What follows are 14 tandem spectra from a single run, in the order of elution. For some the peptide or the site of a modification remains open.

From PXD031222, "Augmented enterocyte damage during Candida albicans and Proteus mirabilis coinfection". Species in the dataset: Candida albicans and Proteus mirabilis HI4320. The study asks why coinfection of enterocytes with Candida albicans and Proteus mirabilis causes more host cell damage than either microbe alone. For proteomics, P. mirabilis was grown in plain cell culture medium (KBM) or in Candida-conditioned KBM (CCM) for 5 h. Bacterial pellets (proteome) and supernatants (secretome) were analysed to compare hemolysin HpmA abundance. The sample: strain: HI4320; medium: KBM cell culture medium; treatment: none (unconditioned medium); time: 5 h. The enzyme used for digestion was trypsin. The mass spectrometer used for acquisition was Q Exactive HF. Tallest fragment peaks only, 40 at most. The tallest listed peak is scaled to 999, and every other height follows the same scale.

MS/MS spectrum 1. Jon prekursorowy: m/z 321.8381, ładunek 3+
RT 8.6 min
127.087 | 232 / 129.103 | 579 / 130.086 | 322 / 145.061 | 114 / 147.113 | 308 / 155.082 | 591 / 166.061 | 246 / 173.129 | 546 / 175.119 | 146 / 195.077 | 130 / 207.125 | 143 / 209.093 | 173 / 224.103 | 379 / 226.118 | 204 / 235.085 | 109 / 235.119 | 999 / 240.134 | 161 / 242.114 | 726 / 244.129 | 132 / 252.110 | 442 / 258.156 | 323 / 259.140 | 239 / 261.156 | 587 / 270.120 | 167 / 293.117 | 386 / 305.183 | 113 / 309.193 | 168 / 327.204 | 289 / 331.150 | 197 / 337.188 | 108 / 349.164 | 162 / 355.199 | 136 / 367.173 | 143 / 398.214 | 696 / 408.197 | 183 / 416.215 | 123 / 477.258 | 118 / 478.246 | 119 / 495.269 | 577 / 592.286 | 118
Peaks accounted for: none
Possible identities: unassigned

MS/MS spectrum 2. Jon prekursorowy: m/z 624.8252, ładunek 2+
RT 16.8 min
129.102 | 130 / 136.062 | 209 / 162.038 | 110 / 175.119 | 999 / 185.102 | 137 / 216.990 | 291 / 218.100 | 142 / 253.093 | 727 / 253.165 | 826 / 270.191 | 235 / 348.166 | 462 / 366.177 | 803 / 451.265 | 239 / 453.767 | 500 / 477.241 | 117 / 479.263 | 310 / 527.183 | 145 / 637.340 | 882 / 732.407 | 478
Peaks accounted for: none
Possible identities: unknown

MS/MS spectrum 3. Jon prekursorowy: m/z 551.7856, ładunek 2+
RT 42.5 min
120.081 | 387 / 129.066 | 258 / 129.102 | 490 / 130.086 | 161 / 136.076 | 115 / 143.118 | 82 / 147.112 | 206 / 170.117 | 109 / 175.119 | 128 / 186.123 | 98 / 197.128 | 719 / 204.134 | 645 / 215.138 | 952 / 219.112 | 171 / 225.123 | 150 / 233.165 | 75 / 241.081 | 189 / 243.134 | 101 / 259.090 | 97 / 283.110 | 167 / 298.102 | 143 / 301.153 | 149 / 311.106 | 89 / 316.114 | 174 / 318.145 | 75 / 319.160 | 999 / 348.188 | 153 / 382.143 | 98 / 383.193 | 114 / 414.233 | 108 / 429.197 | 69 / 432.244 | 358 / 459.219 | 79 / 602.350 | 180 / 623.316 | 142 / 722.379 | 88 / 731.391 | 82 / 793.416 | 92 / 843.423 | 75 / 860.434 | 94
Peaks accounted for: 129.10 y(1)-H2O, 130.09 y(1)-NH3, 147.11 y(1), 241.08 b(2)-H2O, 259.09 b(2), 298.10 b(3)-H2O, 316.11 b(3), 414.23 y(8)-NH3++, 429.20 b(4)
Possible identities:
  EEGIEVGIEK: 0.75
Further peaks fit a co-eluting peptide: M[+15.9949]YAVFQSGGK (2+), giving 204.13 y(2), 311.11 b(2), 348.19 y(4), 382.14 b(3), 623.32 y(6), 722.38 y(7), 793.42 y(8)

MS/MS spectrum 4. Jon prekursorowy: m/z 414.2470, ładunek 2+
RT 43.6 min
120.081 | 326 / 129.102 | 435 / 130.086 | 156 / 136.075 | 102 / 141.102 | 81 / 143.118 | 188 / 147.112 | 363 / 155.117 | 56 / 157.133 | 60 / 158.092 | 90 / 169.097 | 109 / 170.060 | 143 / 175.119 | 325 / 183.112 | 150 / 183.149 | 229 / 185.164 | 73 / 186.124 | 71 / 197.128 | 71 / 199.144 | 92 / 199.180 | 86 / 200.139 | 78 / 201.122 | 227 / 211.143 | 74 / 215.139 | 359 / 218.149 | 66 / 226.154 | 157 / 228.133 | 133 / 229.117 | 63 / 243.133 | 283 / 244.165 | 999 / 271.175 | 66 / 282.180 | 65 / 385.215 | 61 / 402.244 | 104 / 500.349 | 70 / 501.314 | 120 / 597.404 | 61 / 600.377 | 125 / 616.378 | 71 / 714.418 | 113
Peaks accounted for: none
Possible identities: not identified

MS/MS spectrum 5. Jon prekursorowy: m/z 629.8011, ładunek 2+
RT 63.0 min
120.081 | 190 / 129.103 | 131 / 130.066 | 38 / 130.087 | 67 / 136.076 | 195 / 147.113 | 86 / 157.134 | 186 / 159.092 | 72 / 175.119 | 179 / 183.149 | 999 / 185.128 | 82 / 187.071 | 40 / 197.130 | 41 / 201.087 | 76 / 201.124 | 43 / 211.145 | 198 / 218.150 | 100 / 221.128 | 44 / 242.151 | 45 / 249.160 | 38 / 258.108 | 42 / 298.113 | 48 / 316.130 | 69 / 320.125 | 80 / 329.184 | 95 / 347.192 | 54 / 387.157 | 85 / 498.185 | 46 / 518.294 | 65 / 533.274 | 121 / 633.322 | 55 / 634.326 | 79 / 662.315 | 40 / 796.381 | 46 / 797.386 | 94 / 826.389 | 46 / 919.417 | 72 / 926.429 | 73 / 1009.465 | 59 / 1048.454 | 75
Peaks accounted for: none
Possible identities: none found

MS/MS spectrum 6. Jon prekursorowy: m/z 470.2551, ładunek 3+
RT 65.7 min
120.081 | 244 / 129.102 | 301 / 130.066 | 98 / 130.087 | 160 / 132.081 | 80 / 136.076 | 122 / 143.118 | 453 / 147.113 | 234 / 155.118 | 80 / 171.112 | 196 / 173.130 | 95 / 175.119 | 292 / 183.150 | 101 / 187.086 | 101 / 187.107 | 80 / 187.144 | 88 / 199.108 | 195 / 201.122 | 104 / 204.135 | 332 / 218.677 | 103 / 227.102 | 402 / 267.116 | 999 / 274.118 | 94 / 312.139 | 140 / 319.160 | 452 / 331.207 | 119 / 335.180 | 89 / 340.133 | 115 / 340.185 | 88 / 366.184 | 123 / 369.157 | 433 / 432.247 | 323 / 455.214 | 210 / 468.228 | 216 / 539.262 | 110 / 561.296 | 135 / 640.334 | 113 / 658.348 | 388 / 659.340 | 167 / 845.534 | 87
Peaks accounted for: none
Possible identities: no reliable match

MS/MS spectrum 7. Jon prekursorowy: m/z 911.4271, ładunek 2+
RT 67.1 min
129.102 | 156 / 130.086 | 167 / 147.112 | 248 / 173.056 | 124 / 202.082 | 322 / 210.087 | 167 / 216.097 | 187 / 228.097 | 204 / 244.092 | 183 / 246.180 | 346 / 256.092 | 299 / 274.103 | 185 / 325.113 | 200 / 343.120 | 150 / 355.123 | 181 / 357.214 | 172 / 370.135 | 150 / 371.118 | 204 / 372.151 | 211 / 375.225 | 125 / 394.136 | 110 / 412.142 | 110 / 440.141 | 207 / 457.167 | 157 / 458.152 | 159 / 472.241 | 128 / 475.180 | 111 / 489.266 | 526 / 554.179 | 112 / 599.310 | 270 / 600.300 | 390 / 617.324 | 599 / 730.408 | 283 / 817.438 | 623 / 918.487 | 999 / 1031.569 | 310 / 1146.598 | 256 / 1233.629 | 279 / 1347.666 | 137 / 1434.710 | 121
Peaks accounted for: none
Possible identities: not identified

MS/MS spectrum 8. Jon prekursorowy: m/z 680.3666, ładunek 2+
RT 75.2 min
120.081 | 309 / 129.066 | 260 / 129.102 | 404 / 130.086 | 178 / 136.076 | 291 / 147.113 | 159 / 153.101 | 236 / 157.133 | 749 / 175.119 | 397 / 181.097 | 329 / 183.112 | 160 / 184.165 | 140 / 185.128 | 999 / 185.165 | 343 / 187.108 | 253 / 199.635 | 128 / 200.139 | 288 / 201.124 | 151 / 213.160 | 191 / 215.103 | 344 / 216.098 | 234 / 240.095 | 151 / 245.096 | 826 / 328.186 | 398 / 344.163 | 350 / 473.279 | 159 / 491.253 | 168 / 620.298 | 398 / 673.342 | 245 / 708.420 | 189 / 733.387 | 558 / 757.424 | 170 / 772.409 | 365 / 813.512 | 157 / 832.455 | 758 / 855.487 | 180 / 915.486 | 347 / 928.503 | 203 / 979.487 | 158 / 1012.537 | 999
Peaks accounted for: none
Possible identities: no confident match

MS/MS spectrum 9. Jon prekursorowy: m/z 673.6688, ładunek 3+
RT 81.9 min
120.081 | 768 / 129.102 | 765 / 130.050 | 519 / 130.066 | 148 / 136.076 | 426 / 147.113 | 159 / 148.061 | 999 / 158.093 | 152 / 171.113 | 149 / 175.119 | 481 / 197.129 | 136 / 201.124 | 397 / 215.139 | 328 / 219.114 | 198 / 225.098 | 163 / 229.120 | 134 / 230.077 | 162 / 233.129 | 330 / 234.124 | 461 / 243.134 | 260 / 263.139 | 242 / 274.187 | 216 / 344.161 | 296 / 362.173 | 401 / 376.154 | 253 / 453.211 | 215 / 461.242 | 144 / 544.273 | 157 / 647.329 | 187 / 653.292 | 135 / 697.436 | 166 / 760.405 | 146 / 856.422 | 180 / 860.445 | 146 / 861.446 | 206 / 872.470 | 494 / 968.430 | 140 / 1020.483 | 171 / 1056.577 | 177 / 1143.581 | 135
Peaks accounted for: none
Possible identities: unknown

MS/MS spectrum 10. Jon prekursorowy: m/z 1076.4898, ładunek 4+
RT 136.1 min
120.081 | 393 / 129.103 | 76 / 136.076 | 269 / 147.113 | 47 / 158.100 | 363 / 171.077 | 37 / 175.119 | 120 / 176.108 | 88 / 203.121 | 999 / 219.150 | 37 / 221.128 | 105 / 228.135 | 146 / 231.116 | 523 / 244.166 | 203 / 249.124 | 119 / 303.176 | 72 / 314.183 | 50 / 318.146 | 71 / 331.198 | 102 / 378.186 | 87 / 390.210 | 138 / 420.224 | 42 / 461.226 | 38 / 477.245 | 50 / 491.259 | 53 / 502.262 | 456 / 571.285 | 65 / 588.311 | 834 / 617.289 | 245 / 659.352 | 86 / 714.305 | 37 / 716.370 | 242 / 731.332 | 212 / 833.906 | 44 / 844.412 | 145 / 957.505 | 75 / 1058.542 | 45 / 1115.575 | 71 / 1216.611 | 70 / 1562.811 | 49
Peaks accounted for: none
Possible identities: no reliable match

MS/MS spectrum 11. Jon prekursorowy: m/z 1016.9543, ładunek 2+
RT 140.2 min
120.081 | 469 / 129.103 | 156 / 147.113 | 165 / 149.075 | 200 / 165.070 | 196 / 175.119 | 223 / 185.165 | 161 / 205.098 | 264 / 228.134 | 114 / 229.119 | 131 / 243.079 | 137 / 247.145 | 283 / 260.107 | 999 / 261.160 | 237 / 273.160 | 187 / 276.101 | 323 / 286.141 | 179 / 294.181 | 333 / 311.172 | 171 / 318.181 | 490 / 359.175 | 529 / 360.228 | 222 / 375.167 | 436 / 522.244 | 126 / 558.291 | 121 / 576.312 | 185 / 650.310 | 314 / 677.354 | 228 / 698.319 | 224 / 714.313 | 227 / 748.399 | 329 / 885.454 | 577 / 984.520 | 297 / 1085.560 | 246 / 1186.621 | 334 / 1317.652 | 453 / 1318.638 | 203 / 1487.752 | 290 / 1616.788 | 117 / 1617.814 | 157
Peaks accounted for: none
Possible identities: none found
Several fragments fit a peptide of similar m/z: FGIVEGLMTTVHATTATQR (2+), giving 175.12 y(1), 205.10 b(2), 318.18 b(3), 576.31 y(5), 677.35 y(6), 748.40 y(7), 885.45 y(8), 984.52 y(9), 1186.62 y(11), 1317.65 y(12)

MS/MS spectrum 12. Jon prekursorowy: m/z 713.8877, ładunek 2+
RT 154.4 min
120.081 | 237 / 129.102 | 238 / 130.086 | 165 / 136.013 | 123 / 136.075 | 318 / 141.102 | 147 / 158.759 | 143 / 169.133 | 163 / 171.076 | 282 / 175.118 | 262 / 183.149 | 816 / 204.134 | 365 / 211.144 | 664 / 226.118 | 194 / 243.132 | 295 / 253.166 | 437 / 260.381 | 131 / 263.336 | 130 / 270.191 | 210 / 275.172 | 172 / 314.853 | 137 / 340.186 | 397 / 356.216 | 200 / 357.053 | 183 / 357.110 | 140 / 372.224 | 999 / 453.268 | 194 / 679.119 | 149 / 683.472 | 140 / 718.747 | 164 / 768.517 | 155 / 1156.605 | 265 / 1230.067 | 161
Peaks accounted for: none
Possible identities: none found

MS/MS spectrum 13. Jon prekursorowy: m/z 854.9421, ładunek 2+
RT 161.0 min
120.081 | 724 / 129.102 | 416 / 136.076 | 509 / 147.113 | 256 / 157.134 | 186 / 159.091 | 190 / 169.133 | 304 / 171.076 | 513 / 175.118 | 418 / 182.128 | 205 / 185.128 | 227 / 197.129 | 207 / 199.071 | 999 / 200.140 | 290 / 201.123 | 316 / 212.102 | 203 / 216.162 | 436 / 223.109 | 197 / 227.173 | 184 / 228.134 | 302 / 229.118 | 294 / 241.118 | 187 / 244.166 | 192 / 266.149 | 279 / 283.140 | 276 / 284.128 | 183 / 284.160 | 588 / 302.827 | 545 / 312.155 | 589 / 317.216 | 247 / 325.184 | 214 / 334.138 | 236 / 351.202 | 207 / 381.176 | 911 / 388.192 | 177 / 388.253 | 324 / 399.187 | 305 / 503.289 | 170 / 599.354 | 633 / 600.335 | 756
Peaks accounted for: none
Possible identities: not identified

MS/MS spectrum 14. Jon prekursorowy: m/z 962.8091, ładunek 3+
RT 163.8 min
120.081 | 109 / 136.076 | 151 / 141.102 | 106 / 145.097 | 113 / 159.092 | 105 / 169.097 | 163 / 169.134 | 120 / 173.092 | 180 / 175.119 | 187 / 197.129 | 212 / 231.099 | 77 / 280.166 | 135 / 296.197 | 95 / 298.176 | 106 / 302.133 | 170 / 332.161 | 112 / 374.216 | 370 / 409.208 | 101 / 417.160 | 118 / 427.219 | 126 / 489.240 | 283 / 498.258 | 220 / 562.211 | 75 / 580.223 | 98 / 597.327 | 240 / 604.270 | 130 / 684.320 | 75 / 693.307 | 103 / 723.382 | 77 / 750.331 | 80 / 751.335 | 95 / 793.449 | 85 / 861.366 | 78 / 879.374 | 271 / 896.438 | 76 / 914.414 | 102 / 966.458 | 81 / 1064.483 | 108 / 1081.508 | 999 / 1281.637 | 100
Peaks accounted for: none
Possible identities: unassigned